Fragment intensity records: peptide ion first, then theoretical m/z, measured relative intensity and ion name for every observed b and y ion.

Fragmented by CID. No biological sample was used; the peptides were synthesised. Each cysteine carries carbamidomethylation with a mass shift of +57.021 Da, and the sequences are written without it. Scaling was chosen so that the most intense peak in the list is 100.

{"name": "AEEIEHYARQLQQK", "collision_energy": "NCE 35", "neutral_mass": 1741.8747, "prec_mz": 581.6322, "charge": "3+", "peaks": [[201.087, 8.00, "b(2)"], [330.130, 5.00, "b(3)"], [436.259, 3.00, "y(7)²⁺"], [443.214, 2.00, "b(4)"], [472.211, 1.00, "b(8)²⁺"], [516.314, 1.00, "y(4)"], [517.791, 6.00, "y(8)²⁺"], [550.262, 2.00, "b(9)²⁺"], [572.256, 8.00, "b(5)"], [586.320, 2.00, "y(9)²⁺"], [650.841, 28.00, "y(10)²⁺"], [670.833, 2.00, "b(11)²⁺"], [707.383, 37.01, "y(11)²⁺"], [709.315, 2.00, "b(6)"], [734.863, 6.00, "b(12)²⁺"], [771.905, 100.00, "y(12)²⁺"], [798.892, 9.00, "b(13)²⁺"], [836.426, 9.00, "y(13)²⁺"], [872.378, 1.00, "b(7)"]]}

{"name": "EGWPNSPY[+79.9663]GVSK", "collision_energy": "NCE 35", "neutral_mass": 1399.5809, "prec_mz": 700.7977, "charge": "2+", "peaks": [[234.145, 3.00, "y(2)"], [373.151, 9.00, "b(3)"], [390.235, 3.00, "y(4)"], [470.203, 1.00, "b(4)"], [514.726, 100.00, "y(9)²⁺"], [584.246, 4.00, "b(5)"], [607.766, 14.00, "y(10)²⁺"], [633.264, 1.00, "y(5)"], [636.276, 3.00, "y(11)²⁺"], [671.278, 5.00, "b(6)"], [730.317, 18.01, "y(6)"], [817.349, 18.99, "y(7)"], [931.392, 4.00, "y(8)"], [1011.361, 5.00, "b(8)"], [1028.445, 47.00, "y(9)"], [1167.451, 2.00, "b(10)"], [1254.483, 2.00, "b(11)"]]}

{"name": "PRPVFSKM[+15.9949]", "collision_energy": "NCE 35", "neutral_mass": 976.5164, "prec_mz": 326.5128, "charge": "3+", "peaks": [[147.578, 4.61, "y(2)²⁺"], [166.053, 10.77, "y(1)"], [176.111, 1.54, "b(3)²⁺"], [191.094, 3.08, "y(3)²⁺"], [225.645, 38.45, "b(4)²⁺"], [254.161, 58.45, "b(2)"], [264.628, 38.45, "y(4)²⁺"], [294.148, 12.30, "y(2)"], [299.179, 55.37, "b(5)²⁺"], [314.162, 10.77, "y(5)²⁺"], [342.695, 7.69, "b(6)²⁺"], [351.214, 9.23, "b(3)"], [362.689, 83.06, "y(6)²⁺"], [381.180, 95.36, "y(3)"], [406.742, 4.61, "b(7)²⁺"], [440.739, 23.07, "y(7)²⁺"], [450.282, 100.00, "b(4)"], [528.249, 64.60, "y(4)"], [597.351, 4.61, "b(5)"], [627.317, 1.54, "y(5)"], [684.383, 1.54, "b(6)"]]}

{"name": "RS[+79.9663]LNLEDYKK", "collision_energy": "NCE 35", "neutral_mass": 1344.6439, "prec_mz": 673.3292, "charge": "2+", "peaks": [[275.208, 9.00, "y(2)"], [324.107, 4.00, "b(2)"], [341.674, 1.00, "y(5)²⁺"], [398.216, 2.00, "y(6)²⁺"], [438.271, 60.99, "y(3)"], [454.697, 2.00, "b(7)²⁺"], [511.779, 4.00, "y(8)²⁺"], [536.229, 5.00, "b(8)²⁺"], [551.234, 17.00, "b(4)"], [553.298, 18.01, "y(4)"], [595.279, 3.00, "y(9)²⁺"], [600.276, 4.00, "b(9)²⁺"], [664.318, 100.00, "b(5)"], [682.341, 4.00, "y(5)"], [793.360, 15.00, "b(6)"], [795.425, 6.00, "y(6)"], [908.387, 52.98, "b(7)"], [909.468, 14.00, "y(7)"], [1022.552, 8.00, "y(8)"], [1071.451, 17.00, "b(8)"], [1189.550, 2.00, "y(9)"], [1199.546, 18.99, "b(9)"]]}

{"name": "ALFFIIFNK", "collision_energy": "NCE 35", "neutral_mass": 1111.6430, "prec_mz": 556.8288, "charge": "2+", "peaks": [[185.128, 20.00, "b(2)"], [261.156, 16.00, "y(2)"], [332.197, 28.00, "b(3)"], [391.234, 15.00, "y(6)²⁺"], [408.224, 68.02, "y(3)"], [464.768, 85.99, "y(7)²⁺"], [479.265, 31.01, "b(4)"], [521.308, 66.02, "y(4)"], [592.349, 54.98, "b(5)"], [634.392, 45.00, "y(5)"], [705.433, 70.02, "b(6)"], [781.461, 60.99, "y(6)"], [852.502, 18.99, "b(7)"], [928.529, 100.00, "y(7)"], [966.545, 7.00, "b(8)"]]}

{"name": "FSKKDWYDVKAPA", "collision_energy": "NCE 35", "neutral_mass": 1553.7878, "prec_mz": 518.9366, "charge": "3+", "peaks": [[187.108, 37.01, "y(2)"], [235.108, 7.00, "b(2)"], [258.145, 13.00, "y(3)"], [300.671, 2.00, "y(6)²⁺"], [303.666, 5.00, "b(5)²⁺"], [363.203, 2.00, "b(3)"], [382.203, 9.00, "y(7)²⁺"], [386.240, 12.00, "y(4)"], [396.706, 13.00, "b(6)²⁺"], [475.243, 12.00, "y(8)²⁺"], [478.237, 37.01, "b(7)²⁺"], [485.308, 26.00, "y(5)"], [491.298, 11.00, "b(4)"], [532.756, 1.00, "y(9)²⁺"], [535.751, 33.01, "b(8)²⁺"], [585.285, 13.00, "b(9)²⁺"], [596.803, 8.00, "y(10)²⁺"], [600.335, 37.01, "y(6)"], [606.325, 12.00, "b(5)"], [649.332, 17.00, "b(10)²⁺"], [660.851, 38.99, "y(11)²⁺"], [684.851, 100.00, "b(11)²⁺"], [704.367, 21.00, "y(12)²⁺"], [733.377, 7.00, "b(12)²⁺"], [763.398, 11.00, "y(7)"], [792.404, 6.00, "b(6)"], [949.478, 2.00, "y(8)"], [955.467, 3.00, "b(7)"], [1064.505, 2.00, "y(9)"], [1070.494, 3.00, "b(8)"], [1169.563, 6.00, "b(9)"]]}

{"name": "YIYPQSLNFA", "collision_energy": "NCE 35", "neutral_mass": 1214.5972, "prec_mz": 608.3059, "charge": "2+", "peaks": [[237.123, 29.55, "y(2)"], [277.155, 34.10, "b(2)"], [351.166, 20.46, "y(3)"], [440.218, 54.55, "b(3)"], [464.250, 25.00, "y(4)"], [537.271, 15.91, "b(4)"], [551.282, 59.10, "y(5)"], [665.329, 63.65, "b(5)"], [752.361, 20.46, "b(6)"], [776.394, 100.00, "y(7)"], [865.445, 47.72, "b(7)"], [939.457, 4.55, "y(8)"], [979.488, 61.38, "b(8)"]]}

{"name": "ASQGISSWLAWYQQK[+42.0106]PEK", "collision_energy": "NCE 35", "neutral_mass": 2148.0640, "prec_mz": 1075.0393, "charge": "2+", "peaks": [[373.208, 54.00, "y(3)"], [457.241, 4.00, "b(5)"], [543.314, 26.00, "y(4)"], [544.273, 10.00, "b(6)"], [610.309, 2.00, "y(9)²⁺"], [631.305, 8.00, "b(7)"], [666.851, 1.00, "y(10)²⁺"], [671.372, 20.00, "y(5)"], [759.891, 3.00, "y(11)²⁺"], [799.431, 46.00, "y(6)"], [803.407, 2.00, "y(12)²⁺"], [817.384, 10.00, "b(8)"], [846.923, 13.00, "y(13)²⁺"], [888.939, 4.00, "b(15)²⁺"], [903.465, 5.00, "y(14)²⁺"], [930.468, 36.01, "b(9)"], [937.465, 3.00, "b(16)²⁺"], [962.494, 100.00, "y(7)"], [996.005, 6.00, "y(16)²⁺"], [1001.505, 38.99, "b(10)"], [1001.987, 20.00, "b(17)²⁺"], [1039.521, 11.00, "y(17)²⁺"], [1148.573, 97.02, "y(8)"], [1187.584, 37.99, "b(11)"], [1219.611, 95.02, "y(9)"], [1332.695, 58.98, "y(10)"], [1350.648, 18.01, "b(12)"], [1478.706, 12.00, "b(13)"], [1518.774, 14.00, "y(11)"], [1605.806, 17.00, "y(12)"], [1606.765, 35.01, "b(14)"], [1692.838, 25.00, "y(13)"], [1776.870, 52.00, "b(15)"], [1862.944, 2.00, "y(15)"]]}

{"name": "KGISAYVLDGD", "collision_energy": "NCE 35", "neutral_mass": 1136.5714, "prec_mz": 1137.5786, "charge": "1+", "peaks": [[457.277, 3.00, "b(5)"], [518.246, 3.00, "y(5)"], [620.340, 12.00, "b(6)"], [681.309, 1.00, "y(6)"], [719.409, 31.01, "b(7)"], [832.493, 33.01, "b(8)"], [839.378, 2.00, "y(8)"], [947.520, 100.00, "b(9)"], [1004.541, 12.00, "b(10)"], [1009.484, 4.00, "y(10)"]]}

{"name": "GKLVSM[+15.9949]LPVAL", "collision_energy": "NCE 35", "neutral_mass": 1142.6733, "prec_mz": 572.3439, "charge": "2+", "peaks": [[186.124, 2.00, "b(2)"], [203.139, 10.00, "y(2)"], [398.276, 15.00, "b(4)"], [399.260, 21.00, "y(4)"], [421.744, 3.00, "b(8)²⁺"], [471.278, 8.00, "b(9)²⁺"], [485.308, 4.00, "b(5)"], [506.797, 100.00, "b(10)²⁺"], [512.344, 10.00, "y(5)"], [543.833, 12.00, "y(10)²⁺"], [632.344, 9.00, "b(6)"], [659.380, 2.00, "y(6)"], [745.428, 23.00, "b(7)"], [746.412, 24.00, "y(7)"], [842.480, 2.00, "b(8)"], [845.480, 2.00, "y(8)"], [941.549, 37.99, "b(9)"], [958.564, 2.00, "y(9)"], [1012.586, 7.00, "b(10)"]]}

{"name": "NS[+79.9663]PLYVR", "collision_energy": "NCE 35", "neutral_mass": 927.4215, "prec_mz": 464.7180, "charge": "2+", "peaks": [[175.119, 7.00, "y(1)"], [274.187, 20.00, "y(2)"], [275.671, 1.00, "y(4)²⁺"], [282.049, 16.00, "b(2)"], [324.197, 7.00, "y(5)²⁺"], [379.101, 2.00, "b(3)"], [407.697, 12.00, "y(6)²⁺"], [437.251, 100.00, "y(3)"], [492.185, 3.00, "b(4)"], [550.335, 2.00, "y(4)"], [647.388, 28.00, "y(5)"], [655.249, 5.00, "b(5)"], [754.317, 3.00, "b(6)"]]}